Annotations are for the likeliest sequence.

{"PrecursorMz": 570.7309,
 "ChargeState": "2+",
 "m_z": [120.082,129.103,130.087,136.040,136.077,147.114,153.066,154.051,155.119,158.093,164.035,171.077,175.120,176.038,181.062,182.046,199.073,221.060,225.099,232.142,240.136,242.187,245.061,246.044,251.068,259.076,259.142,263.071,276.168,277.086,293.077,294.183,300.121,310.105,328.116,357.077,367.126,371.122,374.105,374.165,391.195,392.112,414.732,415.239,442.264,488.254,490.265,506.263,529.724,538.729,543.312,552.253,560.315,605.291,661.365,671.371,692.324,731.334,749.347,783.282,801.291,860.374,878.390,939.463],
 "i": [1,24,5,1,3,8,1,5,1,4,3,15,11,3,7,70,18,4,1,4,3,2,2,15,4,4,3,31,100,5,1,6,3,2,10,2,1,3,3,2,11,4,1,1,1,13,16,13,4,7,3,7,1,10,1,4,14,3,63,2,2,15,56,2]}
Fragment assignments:
mz,ion
175.120,y1+
276.168,y2+
391.195,y3+
490.265,y4+
605.291,y5+
692.324,y6+
749.347,y7+
878.390,y8+
263.071,b2+
392.112,b3+
158.093,y1-NH3+
259.142,y2-NH3+
374.165,y3-NH3+
731.334,y7-H2O+
860.374,y8-H2O+
199.073,b2-CH4SO+
245.061,b2-H2O+
328.116,b3-CH4SO+
374.105,b3-H2O+
801.291,b8-CH4SO+
538.729,precursor-CH4SO++
259.076,int M[Oxidation]E-H2O
277.086,int M[Oxidation]E
Interpretation: DM[Oxidation]EGSDVDTR
Match confidence: near certain
Other possibilities: -
PTMs: oxidation on M2 | Formula: C42H69N13O22S | Bonds covered: 8 of 9 | Measured neutral mass: 1139.447 Da

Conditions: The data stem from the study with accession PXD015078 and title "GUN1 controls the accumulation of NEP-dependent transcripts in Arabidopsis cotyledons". Organism(s): Arabidopsis thaliana. Recorded for this sample: strain: Col-0; genotype: wild type; material: seedlings (cotyledons); treatment: lincomycin; time: 6 days after sowing; extract: soluble protein fraction. Digest: trypsin. The mass spectrometer was Q Exactive.